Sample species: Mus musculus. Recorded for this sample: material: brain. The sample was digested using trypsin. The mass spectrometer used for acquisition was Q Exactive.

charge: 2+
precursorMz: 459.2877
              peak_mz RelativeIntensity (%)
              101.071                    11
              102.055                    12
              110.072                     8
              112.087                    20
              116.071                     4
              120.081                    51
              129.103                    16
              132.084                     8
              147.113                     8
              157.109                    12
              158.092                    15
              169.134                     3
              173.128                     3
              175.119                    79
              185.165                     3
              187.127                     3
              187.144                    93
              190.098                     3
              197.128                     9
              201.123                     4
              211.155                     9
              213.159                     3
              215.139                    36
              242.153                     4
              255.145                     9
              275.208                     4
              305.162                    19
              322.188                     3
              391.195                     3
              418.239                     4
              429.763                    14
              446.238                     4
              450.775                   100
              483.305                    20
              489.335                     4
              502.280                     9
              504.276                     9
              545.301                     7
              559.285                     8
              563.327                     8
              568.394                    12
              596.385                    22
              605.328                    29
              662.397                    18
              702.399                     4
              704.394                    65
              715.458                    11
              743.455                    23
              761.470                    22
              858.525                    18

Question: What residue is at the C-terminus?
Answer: It is arginine (R).

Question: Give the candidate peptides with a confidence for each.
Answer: RVVQIFR
Est. probability: 99%

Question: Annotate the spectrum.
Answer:
mz,ion
175.12,y1
322.19,y2
563.33,y4
662.40,y5
761.47,y6
483.31,b4
242.15,b4^2
596.39,b5
743.46,b6
157.11,y1-18
158.09,y1-17
305.16,y2-17
418.24,y3-17
568.39,a5
715.46,a6
450.78,p-17^2
101.07,imm Q
112.09,imm R-17
120.08,imm F

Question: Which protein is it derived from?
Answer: Potassium voltage-gated channel subfamily B member 1 (Kcnb1, Q03717), residues 294 to 300 (other genes whose proteins hold it: 1).

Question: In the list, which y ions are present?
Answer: y1, y2, y4, y5 and y6.

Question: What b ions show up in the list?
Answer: b4, b5 and b6.